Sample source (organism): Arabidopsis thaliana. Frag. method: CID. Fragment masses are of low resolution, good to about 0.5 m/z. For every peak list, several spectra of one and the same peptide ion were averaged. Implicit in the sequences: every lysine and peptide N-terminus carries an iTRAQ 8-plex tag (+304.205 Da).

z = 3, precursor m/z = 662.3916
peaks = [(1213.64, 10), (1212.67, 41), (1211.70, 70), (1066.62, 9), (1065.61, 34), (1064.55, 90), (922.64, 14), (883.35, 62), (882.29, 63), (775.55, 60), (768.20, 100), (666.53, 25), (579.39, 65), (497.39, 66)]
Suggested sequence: M[Oxidation]ELIDAAFPLLK - 90%
PTMs: oxidation on M1; Calculated monoisotopic mass: 1984.1528 Da; Share of listed intensity explained: 53%; Cleavages seen: 4 of 11; Order not shown by the fragments: M1-D5, P9-L11
Peak identities: a3 = 666.53, b11(2+) = 768.20, b5 = 922.64, b7 = 1064.55, b7 isotope = 1065.61, b8 = 1211.70, b8 isotope = 1212.67